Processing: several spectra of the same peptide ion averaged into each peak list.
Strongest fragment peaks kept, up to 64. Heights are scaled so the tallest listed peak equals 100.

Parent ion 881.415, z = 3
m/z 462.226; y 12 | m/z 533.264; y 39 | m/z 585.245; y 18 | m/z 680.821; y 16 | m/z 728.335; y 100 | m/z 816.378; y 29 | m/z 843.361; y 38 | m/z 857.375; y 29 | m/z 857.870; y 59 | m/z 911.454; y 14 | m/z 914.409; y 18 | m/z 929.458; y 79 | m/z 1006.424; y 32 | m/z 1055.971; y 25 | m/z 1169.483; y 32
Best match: FSVQAPGEIPYNGIYYDPPEEEK
How sure: 90%
PTMs: none; Monoisotopic mass: 2641.2224 Da; Explained intensity: 89%; Residues the ladder does not order: F1-Q4, P6-E8, P10-I14, P18-K23
Marked peaks:
- y6, 728.335
- b9, 929.458
- y14^2+ 13C, 857.870
- b5, 533.264
- y7, 843.361
- y9, 1169.483
- y8, 1006.424
- y14^2+, 857.375
- b8, 816.378
- y9^2+, 585.245
- b9-H2O, 911.454
- b4, 462.226

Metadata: The biological source of the sample is Zea mays. The technique used to fragment the peptides was CID.